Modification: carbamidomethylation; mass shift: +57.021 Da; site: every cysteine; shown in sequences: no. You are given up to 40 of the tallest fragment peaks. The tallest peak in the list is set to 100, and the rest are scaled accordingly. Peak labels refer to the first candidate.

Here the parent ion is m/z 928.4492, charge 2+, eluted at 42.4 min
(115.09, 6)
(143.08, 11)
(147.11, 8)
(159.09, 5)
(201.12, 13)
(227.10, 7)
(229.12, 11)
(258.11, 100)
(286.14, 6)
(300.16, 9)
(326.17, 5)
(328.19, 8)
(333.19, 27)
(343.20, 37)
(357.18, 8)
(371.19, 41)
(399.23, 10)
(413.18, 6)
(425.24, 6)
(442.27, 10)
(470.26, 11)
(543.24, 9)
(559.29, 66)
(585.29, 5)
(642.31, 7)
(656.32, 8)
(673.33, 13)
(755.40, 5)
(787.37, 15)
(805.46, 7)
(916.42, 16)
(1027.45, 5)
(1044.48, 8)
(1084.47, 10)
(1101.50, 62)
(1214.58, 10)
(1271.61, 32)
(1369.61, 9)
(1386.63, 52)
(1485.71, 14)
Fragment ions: {"115.09": "a2+", "143.08": "b2+", "147.11": "y1+", "159.09": "immonium W", "201.12": "int(DL-CO)", "227.10": "int(PE)", "229.12": "int(DL)", "258.11": "b3+", "286.14": "int(DGL)", "300.16": "int(ADL)", "328.19": "int(DLV)", "333.19": "y2+", "343.20": "a4+", "371.19": "b4+", "399.23": "int(ADLV)", "413.18": "int(PEW)", "442.27": "a5+", "470.26": "b5+", "559.29": "y4+", "585.29": "b6+", "642.31": "b7+", "673.33": "y5+", "755.40": "b8+", "787.37": "y6+", "916.42": "y7+", "1027.45": "y8-NH3+", "1044.48": "y8+", "1084.47": "y9-NH3+", "1101.50": "y9+", "1214.58": "y10+", "1271.61": "y11+", "1369.61": "y12-NH3+", "1386.63": "y12+", "1485.71": "y13+"}
Proposed sequence: AADLVDGLGQENNPEWK
Chance of being right: 0.99
Next best: -
Modified residues: none
Chemical formula: C80H122N22O29
Error: +4.9 ppm
Intensity explained: 94%
Observed mass: 1854.884 Da
Order taken from the database: P14-E15

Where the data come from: Proteins were cut into peptides with trypsin. Run on Orbitrap Fusion Lumos, fragmented with HCD.